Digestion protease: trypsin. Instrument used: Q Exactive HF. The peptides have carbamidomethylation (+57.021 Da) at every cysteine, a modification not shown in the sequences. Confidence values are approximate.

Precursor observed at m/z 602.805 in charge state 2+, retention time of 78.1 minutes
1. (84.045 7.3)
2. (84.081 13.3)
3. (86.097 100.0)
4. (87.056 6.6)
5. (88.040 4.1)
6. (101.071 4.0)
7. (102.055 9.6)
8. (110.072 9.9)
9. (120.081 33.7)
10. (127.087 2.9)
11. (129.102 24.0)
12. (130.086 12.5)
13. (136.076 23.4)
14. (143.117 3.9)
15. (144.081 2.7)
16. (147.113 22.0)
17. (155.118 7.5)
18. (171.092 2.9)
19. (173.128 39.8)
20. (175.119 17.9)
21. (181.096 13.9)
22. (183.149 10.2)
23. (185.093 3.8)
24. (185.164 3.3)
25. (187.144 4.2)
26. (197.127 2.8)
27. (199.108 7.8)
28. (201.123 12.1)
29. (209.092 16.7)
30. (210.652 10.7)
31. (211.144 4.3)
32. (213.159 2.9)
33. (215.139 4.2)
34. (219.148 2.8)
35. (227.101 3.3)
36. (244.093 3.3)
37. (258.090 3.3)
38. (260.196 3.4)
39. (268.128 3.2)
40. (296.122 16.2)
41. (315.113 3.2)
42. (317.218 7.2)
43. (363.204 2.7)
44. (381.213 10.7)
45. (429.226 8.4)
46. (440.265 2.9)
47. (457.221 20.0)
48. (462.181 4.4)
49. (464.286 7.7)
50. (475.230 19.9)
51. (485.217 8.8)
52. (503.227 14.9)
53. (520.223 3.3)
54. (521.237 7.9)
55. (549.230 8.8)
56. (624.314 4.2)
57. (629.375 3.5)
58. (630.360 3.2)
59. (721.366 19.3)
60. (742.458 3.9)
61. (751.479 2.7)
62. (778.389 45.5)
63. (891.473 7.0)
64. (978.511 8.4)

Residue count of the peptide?
Peptide length = 11 residues.

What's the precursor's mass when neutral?
(m/z − 1.00728) × 2 = 1203.595 Da.

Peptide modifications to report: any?
None.

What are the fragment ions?
147.113	y1
260.196	y2
317.218	y3
464.286	y4
624.314	y5
721.366	y6
778.389	y7
891.473	y8
978.511	y9
227.101	b2
129.102	y1-H2O
130.086	y1-NH3
209.092	b2-H2O
296.122	b3-H2O
102.055	a1
199.108	a2
173.128	SL-CO internal
185.093	PS internal
201.123	SL internal
258.090	PC internal
315.113	GPC internal
462.181	GPCF internal
84.045	immonium E-H2O
84.081	immonium K-NH3
86.097	immonium L/I
120.081	immonium F

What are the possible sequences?
EPSLGPCFGIK [99%]

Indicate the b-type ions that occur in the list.
b2.

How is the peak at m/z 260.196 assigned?
m/z 260.196 is y2: the last 2 residues (IK), charge 1+.

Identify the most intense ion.
Assignment for m/z 86.097: immonium L/I, i.e. the immonium ion of leucine or isoleucine.